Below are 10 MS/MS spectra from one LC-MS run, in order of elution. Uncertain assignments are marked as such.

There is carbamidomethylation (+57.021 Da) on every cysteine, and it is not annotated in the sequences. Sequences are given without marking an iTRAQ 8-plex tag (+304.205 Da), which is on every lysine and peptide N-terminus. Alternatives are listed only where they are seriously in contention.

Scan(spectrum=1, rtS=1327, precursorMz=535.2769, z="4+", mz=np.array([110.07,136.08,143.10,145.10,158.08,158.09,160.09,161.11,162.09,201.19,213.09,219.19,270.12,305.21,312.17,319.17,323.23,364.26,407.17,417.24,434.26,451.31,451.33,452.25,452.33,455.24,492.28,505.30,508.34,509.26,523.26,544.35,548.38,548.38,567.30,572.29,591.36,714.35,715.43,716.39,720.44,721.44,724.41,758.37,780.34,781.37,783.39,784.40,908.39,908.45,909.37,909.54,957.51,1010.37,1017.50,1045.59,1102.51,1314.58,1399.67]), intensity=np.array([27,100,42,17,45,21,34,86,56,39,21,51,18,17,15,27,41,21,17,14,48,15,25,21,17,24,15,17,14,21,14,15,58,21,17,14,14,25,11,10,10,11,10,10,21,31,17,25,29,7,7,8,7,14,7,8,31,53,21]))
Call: EACDQHGPDLYPK (0.65)
Peak assignments:
110.07 immonium H
136.08 immonium Y
305.21 whole tag
407.17 HGPD internal
434.26 b1
451.31 y1
505.30 b2
548.38 y2
714.35 b10^2+
780.34 b4
1102.51 b7
1314.58 b9

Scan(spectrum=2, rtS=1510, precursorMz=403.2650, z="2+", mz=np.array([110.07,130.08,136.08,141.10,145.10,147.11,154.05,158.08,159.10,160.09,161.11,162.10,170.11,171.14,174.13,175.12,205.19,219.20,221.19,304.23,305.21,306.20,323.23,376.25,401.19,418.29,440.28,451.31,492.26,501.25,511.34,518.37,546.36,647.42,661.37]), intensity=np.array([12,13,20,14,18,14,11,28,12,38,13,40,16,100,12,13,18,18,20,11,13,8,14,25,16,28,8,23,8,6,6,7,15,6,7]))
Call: no reliable match

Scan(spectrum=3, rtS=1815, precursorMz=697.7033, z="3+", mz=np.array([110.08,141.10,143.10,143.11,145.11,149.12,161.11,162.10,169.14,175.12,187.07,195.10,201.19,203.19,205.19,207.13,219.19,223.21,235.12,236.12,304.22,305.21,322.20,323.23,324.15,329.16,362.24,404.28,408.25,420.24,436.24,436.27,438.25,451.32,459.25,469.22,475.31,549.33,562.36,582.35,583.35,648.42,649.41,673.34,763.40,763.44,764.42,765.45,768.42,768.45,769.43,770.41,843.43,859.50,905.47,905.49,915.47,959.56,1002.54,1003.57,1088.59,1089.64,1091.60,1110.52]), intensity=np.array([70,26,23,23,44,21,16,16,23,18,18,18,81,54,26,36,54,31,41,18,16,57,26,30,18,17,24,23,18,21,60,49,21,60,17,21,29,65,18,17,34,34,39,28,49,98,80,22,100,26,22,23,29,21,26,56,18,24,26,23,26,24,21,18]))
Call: no confident match

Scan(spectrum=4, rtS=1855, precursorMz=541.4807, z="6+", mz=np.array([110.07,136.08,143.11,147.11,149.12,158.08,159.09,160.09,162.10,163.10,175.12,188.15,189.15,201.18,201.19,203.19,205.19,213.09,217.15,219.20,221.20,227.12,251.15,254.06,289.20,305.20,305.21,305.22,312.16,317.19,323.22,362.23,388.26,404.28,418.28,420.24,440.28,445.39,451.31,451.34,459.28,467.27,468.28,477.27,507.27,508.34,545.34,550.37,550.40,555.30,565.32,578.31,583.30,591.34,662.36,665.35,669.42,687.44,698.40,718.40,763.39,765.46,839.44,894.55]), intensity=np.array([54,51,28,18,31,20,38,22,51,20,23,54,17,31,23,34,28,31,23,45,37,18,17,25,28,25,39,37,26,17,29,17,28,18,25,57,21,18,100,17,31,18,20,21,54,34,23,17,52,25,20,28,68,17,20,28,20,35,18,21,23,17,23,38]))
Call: unknown

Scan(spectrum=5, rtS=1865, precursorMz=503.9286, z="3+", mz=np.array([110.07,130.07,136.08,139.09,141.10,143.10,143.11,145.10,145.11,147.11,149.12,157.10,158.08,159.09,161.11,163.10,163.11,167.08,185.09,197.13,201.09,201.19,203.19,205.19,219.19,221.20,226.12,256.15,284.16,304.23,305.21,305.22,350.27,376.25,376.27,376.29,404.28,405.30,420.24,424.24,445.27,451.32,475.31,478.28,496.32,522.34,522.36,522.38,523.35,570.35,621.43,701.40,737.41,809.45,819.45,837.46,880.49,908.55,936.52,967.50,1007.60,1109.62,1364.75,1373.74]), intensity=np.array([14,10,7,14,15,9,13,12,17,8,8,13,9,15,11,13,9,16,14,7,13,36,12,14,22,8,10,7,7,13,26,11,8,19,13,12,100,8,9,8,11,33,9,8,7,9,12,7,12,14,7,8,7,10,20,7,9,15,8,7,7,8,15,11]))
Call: not identified

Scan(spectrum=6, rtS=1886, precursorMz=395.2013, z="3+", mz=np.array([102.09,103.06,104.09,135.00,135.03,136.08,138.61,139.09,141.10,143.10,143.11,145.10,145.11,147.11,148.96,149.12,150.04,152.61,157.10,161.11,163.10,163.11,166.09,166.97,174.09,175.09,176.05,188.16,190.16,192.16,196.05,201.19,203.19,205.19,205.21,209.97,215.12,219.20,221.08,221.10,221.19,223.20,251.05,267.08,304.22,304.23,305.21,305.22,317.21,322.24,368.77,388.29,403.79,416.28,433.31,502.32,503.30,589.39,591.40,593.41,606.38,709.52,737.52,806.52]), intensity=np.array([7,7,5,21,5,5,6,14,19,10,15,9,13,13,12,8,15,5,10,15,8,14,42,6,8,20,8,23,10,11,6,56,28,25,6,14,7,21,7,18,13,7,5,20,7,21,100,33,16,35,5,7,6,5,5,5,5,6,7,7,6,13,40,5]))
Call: unknown

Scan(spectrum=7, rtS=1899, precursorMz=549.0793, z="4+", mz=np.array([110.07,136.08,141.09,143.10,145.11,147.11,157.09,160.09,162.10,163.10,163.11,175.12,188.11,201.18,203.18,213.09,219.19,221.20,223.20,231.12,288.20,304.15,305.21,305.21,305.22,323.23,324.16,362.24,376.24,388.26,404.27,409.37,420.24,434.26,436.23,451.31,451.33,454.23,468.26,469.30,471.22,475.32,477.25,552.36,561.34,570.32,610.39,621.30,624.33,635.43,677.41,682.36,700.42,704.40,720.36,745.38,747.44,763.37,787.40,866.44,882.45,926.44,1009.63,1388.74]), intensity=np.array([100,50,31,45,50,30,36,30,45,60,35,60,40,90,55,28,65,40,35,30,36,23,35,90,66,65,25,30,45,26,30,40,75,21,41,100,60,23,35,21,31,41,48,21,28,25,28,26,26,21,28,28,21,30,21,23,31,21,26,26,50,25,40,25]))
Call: no peptide assigned

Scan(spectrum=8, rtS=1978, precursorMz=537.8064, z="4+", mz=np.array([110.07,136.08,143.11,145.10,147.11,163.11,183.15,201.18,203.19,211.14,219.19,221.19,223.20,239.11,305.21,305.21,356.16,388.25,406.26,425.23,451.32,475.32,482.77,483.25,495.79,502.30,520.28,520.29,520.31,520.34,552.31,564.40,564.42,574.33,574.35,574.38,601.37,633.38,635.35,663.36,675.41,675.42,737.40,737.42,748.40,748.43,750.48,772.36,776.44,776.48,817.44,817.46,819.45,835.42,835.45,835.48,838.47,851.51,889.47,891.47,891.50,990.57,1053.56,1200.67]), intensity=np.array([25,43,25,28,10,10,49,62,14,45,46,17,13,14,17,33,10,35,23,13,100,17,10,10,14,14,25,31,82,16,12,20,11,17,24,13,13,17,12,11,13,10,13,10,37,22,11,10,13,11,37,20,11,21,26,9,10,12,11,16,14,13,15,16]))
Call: AVSARSARAPSDSHK (0.60)
Peak assignments:
110.07 immonium H
305.21 whole tag
451.32 y1
475.32 b2
675.41 y3

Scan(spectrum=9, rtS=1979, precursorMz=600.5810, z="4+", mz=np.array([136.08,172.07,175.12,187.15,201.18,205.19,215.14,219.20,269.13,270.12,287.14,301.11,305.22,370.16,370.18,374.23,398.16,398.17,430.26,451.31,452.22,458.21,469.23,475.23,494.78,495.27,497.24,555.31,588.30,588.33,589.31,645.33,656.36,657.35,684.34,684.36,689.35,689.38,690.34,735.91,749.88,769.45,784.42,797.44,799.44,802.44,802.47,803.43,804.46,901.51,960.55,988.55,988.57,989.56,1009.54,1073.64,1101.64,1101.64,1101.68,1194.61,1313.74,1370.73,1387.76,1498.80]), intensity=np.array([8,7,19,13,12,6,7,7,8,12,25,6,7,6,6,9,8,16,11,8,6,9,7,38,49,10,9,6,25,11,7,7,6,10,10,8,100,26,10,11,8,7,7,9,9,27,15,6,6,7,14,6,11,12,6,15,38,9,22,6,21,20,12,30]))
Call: unidentified

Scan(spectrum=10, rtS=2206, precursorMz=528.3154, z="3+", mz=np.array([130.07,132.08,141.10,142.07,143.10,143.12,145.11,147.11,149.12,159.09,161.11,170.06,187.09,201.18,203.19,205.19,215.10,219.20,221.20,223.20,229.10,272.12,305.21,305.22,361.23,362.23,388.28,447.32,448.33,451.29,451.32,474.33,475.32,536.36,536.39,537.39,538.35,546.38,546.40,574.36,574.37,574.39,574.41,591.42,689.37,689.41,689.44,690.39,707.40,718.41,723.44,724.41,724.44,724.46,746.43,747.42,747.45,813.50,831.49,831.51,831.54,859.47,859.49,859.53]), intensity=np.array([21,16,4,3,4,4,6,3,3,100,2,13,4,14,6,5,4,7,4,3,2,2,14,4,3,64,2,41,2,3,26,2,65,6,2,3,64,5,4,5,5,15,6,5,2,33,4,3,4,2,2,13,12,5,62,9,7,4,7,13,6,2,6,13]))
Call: no confident match

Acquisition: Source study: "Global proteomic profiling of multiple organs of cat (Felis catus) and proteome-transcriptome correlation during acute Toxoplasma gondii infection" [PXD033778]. The sample is from Felis catus. Recorded for this sample: time: 7 days post-infection. The protein sample was treated with trypsin for digestion. The instrument in this experiment was TripleTOF 5600.